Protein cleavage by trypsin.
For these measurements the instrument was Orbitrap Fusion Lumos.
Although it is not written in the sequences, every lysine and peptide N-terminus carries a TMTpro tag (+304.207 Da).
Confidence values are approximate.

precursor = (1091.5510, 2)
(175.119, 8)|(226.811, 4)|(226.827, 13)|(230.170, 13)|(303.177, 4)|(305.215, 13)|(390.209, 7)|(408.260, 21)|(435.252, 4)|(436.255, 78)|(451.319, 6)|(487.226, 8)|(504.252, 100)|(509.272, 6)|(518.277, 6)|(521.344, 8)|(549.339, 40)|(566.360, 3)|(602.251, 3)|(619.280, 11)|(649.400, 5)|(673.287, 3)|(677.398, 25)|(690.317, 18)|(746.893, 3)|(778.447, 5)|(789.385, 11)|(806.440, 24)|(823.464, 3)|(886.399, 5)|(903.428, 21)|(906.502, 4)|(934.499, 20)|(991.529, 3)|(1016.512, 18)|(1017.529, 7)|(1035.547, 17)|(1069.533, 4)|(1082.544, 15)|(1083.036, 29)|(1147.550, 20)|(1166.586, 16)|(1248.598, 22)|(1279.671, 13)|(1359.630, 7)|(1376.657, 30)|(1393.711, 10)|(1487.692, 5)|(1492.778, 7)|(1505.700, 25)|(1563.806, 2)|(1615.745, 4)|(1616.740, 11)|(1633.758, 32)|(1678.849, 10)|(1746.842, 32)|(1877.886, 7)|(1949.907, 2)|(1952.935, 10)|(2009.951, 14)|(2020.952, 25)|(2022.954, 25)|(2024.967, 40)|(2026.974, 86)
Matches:
1) MIQEQTMLNVADNSGAR | 99%
Monoisotopic mass: 2181.0843 Da; Precursor mass error: +1.5 ppm; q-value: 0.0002; Residues whose order the peaks leave open: G15-A16
Identified fragments: y5 504.25, b1 436.26, b2 549.34, y15 1633.76, y16 1746.84, y13 1376.66, parent-NH3^2 1083.04, b3 677.40, y14 1505.70, b4 806.44, y12 1248.60, a1 408.26, y9 903.43, b5 934.50, y11 1147.55, y7 690.32, y10 1016.51, b6 1035.55, b7 1166.59, parent-H2O^2 1082.54, b8 1279.67, whole tag 305.22, y15-NH3 1616.74, y8 789.39, y6 619.28, b9 1393.71, b12 1678.85, y1 175.12, y5-NH3 487.23, a2 521.34, y4 390.21, b10 1492.78, b6-H2O 1017.53, y13-NH3 1359.63, y9-NH3 886.40, a4 778.45, y14-H2O 1487.69, a3 649.40, y3 303.18, y15-H2O 1615.75, a5 906.50, y7-NH3 673.29, y6-NH3 602.25, b11 1563.81